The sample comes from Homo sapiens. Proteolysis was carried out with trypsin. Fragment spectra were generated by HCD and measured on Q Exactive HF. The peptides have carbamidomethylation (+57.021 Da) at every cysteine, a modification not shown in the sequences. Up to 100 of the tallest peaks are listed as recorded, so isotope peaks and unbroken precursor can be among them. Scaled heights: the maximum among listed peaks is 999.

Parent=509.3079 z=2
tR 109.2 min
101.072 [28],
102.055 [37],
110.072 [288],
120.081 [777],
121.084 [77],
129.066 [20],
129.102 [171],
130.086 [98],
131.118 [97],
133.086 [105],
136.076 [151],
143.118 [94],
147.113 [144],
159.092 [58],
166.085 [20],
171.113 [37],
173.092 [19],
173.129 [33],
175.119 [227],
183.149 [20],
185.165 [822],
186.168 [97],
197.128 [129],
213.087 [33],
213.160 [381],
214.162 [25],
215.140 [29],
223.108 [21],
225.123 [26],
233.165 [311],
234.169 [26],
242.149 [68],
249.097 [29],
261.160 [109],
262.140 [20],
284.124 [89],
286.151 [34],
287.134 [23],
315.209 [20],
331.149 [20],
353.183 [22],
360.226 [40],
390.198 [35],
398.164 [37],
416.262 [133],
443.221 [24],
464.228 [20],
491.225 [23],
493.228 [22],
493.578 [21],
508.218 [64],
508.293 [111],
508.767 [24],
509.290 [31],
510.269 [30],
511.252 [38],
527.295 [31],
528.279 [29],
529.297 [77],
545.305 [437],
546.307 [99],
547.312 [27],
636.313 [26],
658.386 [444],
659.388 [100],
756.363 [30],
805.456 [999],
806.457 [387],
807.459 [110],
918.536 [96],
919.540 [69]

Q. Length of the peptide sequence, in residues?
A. It has 8 residues.

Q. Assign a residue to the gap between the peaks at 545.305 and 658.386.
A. Delta = 113.081; match: leucine or isoleucine (L/I) (residue mass 113.084).

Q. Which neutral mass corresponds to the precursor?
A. 1016.601 Da, which is the difference m/z − 1.00728 multiplied by 2.

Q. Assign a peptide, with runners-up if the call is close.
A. VLFIELQR
Conf.: 99%

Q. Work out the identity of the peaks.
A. 101.072 -> Imm-Q; 102.055 -> Imm-E; 120.081 -> Imm-F; 121.084 -> Imm-F 13C; 175.119 -> y1; 185.165 -> a2; 186.168 -> a2 13C; 213.160 -> b2; 214.162 -> b2 13C; 233.165 -> LF-CO internal; 234.169 -> LF-CO internal 13C; 242.149 -> LQ internal; 261.160 -> LF internal; 286.151 -> y2-NH3; 360.226 -> b3; 416.262 -> y3; 527.295 -> y4-H2O; 528.279 -> y4-NH3; 545.305 -> y4; 546.307 -> y4 13C; 547.312 -> y4 13C2; 658.386 -> y5; 659.388 -> y5 13C; 805.456 -> y6; 806.457 -> y6 13C; 807.459 -> y6 13C2; 918.536 -> y7; 919.540 -> y7 13C

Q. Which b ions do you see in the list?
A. b2 and b3.